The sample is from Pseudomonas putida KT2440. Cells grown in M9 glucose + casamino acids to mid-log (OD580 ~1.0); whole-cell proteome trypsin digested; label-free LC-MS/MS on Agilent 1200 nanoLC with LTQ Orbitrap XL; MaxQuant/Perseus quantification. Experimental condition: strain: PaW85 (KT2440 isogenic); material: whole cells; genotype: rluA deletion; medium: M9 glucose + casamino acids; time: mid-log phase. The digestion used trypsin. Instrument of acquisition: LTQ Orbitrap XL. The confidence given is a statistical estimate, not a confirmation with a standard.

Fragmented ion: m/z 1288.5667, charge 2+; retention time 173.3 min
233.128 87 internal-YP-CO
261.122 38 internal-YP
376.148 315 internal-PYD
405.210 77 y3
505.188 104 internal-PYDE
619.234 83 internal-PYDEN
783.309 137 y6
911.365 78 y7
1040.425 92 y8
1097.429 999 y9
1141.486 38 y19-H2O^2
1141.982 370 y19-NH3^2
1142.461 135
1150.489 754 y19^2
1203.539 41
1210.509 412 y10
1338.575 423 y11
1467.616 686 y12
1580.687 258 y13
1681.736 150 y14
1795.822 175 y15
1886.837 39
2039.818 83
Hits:
  IYPYDENTLEQLGEQC(+57.02)SMTER - 99%
Formula: C108H166N28O41S2 | Monoisotopic mass: 2575.1207 Da | Mass error: -0.7 ppm | Bond coverage: 12 of 20 | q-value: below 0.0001 | Protein: Ribonuclease R (rnr, Q88DE6) | Location: 622-642 | Taxon: Pseudomonas putida | Measured neutral mass: 2575.119 Da